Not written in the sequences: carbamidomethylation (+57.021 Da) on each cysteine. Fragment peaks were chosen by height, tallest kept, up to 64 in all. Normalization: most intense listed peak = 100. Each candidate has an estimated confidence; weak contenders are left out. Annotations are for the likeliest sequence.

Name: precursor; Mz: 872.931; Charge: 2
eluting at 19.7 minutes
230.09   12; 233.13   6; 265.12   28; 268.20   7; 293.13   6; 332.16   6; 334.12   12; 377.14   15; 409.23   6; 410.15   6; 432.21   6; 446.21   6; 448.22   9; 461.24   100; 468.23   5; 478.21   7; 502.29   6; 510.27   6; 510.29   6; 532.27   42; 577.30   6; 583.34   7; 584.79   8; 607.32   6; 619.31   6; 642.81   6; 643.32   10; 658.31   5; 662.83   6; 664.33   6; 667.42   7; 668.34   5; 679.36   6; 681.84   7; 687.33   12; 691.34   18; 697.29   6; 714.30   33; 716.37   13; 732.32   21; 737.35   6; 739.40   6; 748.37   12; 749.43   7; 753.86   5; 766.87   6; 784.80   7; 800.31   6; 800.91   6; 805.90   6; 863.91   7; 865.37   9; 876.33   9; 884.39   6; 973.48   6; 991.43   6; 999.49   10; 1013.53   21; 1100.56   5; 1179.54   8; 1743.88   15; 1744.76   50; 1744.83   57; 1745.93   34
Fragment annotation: y2 = 265.12 | y4 = 461.24 | y5 = 532.27 | y10 = 1013.53 | b3 = 377.14 | b6 = 732.32 | b9 = 999.49
Likeliest peptide: FNDLNQPAVDVAPVVM[Oxidation]
P(correct): 0.90
PTMs: oxidation on M16
Calculated monoisotopic mass: 1743.8502 Da
Share of listed intensity explained: 30%
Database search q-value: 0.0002
Protein: Uncharacterized protein (Amuc_0751, B2UQ52)
Species: Akkermansia muciniphila
Neutral mass: 1743.847 Da

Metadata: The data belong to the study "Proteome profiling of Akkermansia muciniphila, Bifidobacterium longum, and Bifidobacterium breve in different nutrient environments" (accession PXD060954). Material from Akkermansia muciniphila ATCC BAA-835 was analysed. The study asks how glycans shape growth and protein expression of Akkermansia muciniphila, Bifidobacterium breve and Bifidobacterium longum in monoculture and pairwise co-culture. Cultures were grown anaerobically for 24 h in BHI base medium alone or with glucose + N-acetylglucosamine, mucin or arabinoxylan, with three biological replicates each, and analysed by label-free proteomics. Conditions of this sample: strain: ATCC BAA-835; treatment: monoculture; medium: BHI base medium; material: cell pellet; time: 24 h. For digestion, trypsin was used. Instrument | timsTOF Pro.